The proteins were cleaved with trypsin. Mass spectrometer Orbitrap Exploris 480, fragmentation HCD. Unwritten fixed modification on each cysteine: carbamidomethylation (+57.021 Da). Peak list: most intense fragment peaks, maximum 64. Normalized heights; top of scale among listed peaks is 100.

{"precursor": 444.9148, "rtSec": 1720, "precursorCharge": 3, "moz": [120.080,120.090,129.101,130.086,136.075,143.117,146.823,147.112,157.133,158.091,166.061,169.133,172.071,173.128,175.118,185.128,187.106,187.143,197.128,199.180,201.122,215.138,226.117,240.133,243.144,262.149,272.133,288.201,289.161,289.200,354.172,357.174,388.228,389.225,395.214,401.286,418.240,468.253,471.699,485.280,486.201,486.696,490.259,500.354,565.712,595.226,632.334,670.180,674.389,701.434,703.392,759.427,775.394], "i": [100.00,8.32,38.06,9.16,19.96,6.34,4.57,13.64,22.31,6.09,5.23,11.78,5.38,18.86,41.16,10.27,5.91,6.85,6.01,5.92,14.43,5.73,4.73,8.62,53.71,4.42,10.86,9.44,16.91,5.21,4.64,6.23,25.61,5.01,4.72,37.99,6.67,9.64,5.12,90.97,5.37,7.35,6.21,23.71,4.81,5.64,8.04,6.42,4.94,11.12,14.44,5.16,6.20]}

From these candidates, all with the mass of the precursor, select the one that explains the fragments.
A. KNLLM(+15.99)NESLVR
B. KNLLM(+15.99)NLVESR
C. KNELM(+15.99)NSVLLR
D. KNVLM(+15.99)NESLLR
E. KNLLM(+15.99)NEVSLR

C (KNELM(+15.99)NSVLLR).

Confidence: 0.99
Annotation: 158.091 is y1-NH3 | 175.118 is y1 | 226.117 is b2-NH3 | 243.144 is b2 | 288.201 is y2 | 354.172 is b3-H2O | 357.174 is int NEL | 401.286 is y3 | 500.354 is y4 | 701.434 is y6